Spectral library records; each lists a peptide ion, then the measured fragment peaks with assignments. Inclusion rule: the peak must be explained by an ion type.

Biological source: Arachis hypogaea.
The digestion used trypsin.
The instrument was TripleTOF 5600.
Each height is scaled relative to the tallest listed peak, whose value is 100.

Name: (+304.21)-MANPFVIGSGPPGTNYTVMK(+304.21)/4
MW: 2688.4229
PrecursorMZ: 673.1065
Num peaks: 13
136.073 21 immonium Y
436.251 11 b1
451.320 52 y1
507.299 20 b2
533.235 9 int. PGTNY
582.360 33 y2
621.328 100 b3
681.425 15 y3
706.392 24 y10 2+
782.479 17 y4
964.514 9 b6
1077.607 13 b7
1314.713 10 y9
Confidence: 0.99

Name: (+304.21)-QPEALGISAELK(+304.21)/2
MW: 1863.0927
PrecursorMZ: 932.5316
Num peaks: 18
305.211 12 tag ion
405.277 11 a1
433.268 100 b1
451.312 17 y1
564.403 15 y2
581.328 5 int. PEALGI
730.403 11 b4
843.489 8 b5
851.508 7 y5
923.556 5 precursor-H2O 2+
964.611 5 y6
1013.583 5 b7
1134.702 6 y8
1154.639 4 b9-NH3
1205.756 4 y9
1413.781 5 b11
1413.852 4 y11-H2O
1431.825 38 y11
Confidence: 0.99

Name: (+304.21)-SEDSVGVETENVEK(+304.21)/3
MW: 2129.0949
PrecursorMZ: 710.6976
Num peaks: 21
244.094 9 int. EN
305.214 13 tag ion
345.141 10 int. TEN
451.317 46 y1
521.297 19 b2
562.349 24 y2-H2O
580.352 60 y2
618.303 13 b3-H2O
636.323 35 b3
679.429 8 y3
705.348 15 b4-H2O
723.352 50 b4
793.484 30 y4
804.402 8 b5-H2O
861.424 10 b6-H2O
879.430 100 b6
922.527 9 y5
978.503 9 b7
1023.565 11 y6
1107.562 23 b8
1451.663 8 b11
Confidence: 0.99

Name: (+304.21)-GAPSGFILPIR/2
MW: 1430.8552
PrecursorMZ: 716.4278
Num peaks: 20
175.117 4 y1
305.213 1 tag ion
362.233 11 b1
368.230 5 y3-NH3
385.259 5 y3
389.182 2 int. PSGF
405.275 6 a2
433.270 12 b2
481.315 2 y4-NH3
498.344 1 y4
674.393 1 b5
758.505 1 y6
793.452 1 a6
815.527 1 y7
821.459 5 b6
934.535 5 b7
999.593 12 y9
1047.599 1 b8
1070.653 3 y10
1431.873 100 precursor
Confidence: 0.99

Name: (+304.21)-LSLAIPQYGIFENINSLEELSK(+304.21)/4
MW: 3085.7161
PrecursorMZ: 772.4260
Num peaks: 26
136.073 10 immonium Y
226.117 28 int. PQ
241.083 4 int. EE-H2O
259.091 8 int. EE
297.155 4 int. INS-H2O
315.165 4 int. INS
389.185 7 int. PQY
390.301 4 a1
391.159 5 int. FEN
418.295 26 b1
446.206 15 int. PQYG
451.314 23 y1
487.314 15 b2-H2O
505.329 22 b2
538.347 41 y2
559.287 11 int. PQYGI
590.419 7 a3
600.394 14 b3-H2O
618.414 39 b3
651.429 8 y3
689.453 100 b4
780.484 9 y4
802.538 65 b5
909.512 5 y5
1027.651 7 b7
1223.694 4 y8
Confidence: 0.99